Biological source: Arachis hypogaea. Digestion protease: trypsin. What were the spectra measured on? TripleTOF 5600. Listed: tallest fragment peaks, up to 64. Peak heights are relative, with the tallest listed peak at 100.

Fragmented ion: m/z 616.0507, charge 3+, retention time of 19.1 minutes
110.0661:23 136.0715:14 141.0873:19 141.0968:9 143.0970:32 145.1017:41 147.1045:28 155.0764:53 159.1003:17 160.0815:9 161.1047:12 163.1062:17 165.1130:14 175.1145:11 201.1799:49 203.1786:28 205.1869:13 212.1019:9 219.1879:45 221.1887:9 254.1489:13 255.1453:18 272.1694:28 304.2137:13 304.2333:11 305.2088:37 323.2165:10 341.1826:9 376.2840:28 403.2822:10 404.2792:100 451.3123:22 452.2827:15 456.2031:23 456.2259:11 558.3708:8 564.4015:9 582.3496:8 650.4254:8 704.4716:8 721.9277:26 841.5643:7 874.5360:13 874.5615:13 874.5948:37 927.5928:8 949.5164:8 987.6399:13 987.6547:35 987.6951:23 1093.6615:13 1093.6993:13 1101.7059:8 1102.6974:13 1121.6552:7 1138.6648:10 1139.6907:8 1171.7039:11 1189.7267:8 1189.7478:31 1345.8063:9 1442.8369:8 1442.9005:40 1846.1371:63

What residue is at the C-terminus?
Arginine (R)

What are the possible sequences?
(+304.21)-VPGVSDIGLK(+304.21)PR (0.99)

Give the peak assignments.
y1 175.1145, PGV internal 254.1489, y2-17 255.1453, y2 272.1694, tag ion 305.2088, PGVS internal 341.1826, a1 376.2840, b1 404.2792, PGVSD internal 456.2031, y3 704.4716, y11^2 721.9277, y5 874.5615, y6 987.6547, y7 1102.6974, y8-18 1171.7039, y8 1189.7267, y10 1345.8063, y11 1442.8369, precursor 1846.1371